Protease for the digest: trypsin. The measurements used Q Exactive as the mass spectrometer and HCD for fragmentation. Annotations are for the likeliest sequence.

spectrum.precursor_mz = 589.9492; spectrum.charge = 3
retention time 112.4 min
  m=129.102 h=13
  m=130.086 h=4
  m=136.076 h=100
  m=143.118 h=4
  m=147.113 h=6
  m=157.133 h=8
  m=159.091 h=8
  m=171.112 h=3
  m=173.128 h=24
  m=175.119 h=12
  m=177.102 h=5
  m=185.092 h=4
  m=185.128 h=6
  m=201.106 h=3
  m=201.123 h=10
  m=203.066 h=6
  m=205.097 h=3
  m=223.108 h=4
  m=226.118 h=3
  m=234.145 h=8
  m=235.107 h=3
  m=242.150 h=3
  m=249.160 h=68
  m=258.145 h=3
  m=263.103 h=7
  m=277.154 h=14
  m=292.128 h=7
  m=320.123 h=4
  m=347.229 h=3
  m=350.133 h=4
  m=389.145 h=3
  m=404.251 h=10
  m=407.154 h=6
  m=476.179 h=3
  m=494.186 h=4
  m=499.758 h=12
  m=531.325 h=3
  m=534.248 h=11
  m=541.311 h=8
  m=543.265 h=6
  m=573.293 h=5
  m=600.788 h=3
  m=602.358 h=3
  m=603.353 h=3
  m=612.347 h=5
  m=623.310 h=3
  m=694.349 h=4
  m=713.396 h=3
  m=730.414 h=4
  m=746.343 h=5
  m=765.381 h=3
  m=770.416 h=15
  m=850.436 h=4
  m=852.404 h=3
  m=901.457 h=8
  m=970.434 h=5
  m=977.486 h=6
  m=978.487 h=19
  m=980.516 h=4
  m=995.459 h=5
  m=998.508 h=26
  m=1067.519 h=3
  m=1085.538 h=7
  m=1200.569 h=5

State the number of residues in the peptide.
17 amino acid residues.

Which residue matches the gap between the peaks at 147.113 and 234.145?
A residue mass of 87.032, that of serine (S), matches the observed gap of 87.032.

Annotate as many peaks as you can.
immonium Y at 136.08, a2 at 249.16, y10 at 998.51, internal LS-CO at 173.13, y8 at 770.42, b2 at 277.15, y1-H2O at 129.10, y10 2+ at 499.76, y4 at 404.25, internal LS at 201.12, y2 at 234.15, y5 at 541.31, y9 at 901.46, internal FD at 263.10, y11 at 1085.54, internal SGF at 292.13, y1 at 147.11, internal SGFD at 407.15, internal DS at 203.07, y12 at 1200.57, y6 at 612.35, internal GF-CO at 177.10, y15 2+ at 746.34, internal FDS at 350.13, internal GL-CO at 143.12, internal GFD at 320.12, internal SP at 185.09, y1-NH3 at 130.09, y7 at 713.40, internal LSG at 258.15, internal GL at 171.11, y3 at 347.23, internal FD-CO at 235.11, y12 2+ at 600.79, internal GF at 205.10

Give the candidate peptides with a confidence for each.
{"YLSGFDSPMGTAHGLSK": "99%"}

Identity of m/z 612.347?
That's y6 at m/z 612.347, in other words the last 6 residues (AHGLSK), charge 1+.

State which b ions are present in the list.
b2.

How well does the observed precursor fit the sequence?
Theoretical m/z = 589.9505, thus error = -2.3 ppm.

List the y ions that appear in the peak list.
y1, y2, y3, y4, y5, y6, y7, y8, y9, y10, y11, y12 and y15.